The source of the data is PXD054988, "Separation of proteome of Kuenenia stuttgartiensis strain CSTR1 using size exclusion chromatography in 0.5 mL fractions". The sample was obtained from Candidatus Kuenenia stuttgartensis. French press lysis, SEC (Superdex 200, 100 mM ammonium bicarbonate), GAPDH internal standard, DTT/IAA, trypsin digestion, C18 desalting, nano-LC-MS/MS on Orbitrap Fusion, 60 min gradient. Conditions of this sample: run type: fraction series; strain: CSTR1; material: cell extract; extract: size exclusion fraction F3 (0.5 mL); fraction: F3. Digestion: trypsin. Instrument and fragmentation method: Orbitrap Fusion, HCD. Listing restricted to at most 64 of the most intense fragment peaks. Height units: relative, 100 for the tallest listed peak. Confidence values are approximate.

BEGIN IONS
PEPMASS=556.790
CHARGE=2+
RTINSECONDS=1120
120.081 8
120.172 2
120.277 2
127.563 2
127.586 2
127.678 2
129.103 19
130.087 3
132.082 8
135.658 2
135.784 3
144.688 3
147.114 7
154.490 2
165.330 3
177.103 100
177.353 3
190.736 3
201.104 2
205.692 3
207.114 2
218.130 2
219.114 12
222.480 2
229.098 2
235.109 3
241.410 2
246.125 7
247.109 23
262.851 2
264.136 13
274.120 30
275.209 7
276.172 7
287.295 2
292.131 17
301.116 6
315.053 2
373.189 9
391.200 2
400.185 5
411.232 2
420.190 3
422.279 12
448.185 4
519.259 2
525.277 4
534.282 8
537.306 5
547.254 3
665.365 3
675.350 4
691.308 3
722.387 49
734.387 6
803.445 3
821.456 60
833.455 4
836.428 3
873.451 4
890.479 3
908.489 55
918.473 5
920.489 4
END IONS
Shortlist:
#1 [Carbamidomethyl]-FSVGQDFKK	75%
#2 another sequence or form	25%
Neutral mass: 1111.565 Da
Marked peaks: 120.081: immonium F, 129.103: y1-H2O, 130.087: y1-NH3, 147.114: y1, 177.103: a1, 264.136: a2, 274.120: b2-H2O, 275.209: y2, 276.172: internal FK, 292.131: b2, 301.116: internal GQD, 373.189: b3-H2O, 391.200: b3, 400.185: internal VGQD, 411.232: y7 2+, 422.279: y3, 448.185: internal GQDF, 519.259: internal QDFK, 537.306: y4, 665.365: y5, 691.308: b6, 722.387: y6, 803.445: y7-H2O, 821.456: y7, 890.479: y8-H2O, 908.489: y8